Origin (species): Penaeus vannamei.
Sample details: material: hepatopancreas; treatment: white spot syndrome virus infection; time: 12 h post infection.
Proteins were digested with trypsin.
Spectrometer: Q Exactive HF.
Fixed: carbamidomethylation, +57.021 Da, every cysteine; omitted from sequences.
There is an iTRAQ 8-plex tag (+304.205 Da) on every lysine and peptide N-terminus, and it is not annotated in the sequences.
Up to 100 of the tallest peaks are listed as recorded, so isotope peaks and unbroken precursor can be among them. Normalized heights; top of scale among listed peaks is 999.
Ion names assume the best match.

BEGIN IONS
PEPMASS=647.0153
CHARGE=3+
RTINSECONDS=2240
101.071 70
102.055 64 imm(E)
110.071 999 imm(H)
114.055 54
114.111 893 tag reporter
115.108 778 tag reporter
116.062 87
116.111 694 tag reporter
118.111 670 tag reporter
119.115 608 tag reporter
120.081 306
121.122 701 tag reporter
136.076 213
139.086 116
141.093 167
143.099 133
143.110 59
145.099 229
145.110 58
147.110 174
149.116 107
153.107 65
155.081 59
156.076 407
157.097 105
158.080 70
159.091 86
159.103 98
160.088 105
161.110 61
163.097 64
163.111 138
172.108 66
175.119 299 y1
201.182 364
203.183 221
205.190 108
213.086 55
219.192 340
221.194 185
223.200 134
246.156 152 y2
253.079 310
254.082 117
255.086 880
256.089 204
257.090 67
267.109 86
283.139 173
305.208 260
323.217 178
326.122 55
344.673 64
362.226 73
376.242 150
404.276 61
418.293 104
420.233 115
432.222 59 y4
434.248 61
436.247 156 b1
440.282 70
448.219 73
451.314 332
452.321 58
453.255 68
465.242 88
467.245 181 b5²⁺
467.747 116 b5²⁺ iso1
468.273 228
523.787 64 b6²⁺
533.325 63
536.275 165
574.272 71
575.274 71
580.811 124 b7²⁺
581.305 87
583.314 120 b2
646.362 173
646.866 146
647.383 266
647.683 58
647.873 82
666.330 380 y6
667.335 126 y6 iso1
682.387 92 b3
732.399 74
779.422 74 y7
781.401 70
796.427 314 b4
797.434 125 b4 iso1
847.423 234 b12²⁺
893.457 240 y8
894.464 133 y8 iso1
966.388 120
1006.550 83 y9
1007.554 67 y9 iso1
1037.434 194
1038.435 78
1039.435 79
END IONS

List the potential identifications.
MFVNHLNLPHGEAR (0.99)

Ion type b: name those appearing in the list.
b1, b2, b3, b4, b5, b6, b7 and b12.

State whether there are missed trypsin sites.
None were missed.